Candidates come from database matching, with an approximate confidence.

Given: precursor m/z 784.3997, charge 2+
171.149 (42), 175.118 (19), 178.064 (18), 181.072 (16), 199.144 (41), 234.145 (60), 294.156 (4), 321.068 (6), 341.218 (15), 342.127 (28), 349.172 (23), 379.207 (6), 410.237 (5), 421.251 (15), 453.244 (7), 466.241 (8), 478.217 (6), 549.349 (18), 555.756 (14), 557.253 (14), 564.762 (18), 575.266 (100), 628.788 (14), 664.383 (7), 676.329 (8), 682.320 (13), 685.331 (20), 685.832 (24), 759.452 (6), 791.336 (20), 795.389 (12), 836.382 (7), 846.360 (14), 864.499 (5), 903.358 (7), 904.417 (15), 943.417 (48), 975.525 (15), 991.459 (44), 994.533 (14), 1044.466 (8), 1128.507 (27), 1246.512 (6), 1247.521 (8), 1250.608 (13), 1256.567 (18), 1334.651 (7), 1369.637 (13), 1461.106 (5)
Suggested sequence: VVLGAHSLSEPEDSK
Probability correct: 99%
Modified residues: none
Theoretical neutral mass: 1566.7890 Da
Mass error: -2.6 ppm
Cleavages seen: 11 of 14
Source protein: trypsin (LOC101448046, M4V2E4)
Order not fixed by the main ion series: G4-A5, S14-K15
Fragment assignments: 171.149 a2; 199.144 b2; 234.145 y2; 341.218 int(VLGA); 342.127 int(PED); 349.172 y3; 379.207 int(LGAH); 478.217 y4; 555.756 y10-H2O²⁺; 557.253 y5-H2O; 564.762 y10²⁺; 575.266 y5; 628.788 y12²⁺; 664.383 b7; 676.329 y13-H2O²⁺; 685.331 y13²⁺; 685.832 y13²⁺ 13C; 759.452 b8-H2O; 791.336 y7; 864.499 b9; 904.417 y8; 975.525 b10-H2O; 991.459 y9; 1128.507 y10; 1256.567 y12; 1334.651 b13; 1369.637 y13

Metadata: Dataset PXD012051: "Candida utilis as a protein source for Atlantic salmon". Species: Salmo salar. Sample details: material: blood plasma. Proteins were digested with trypsin. The instrument in this experiment was Q Exactive.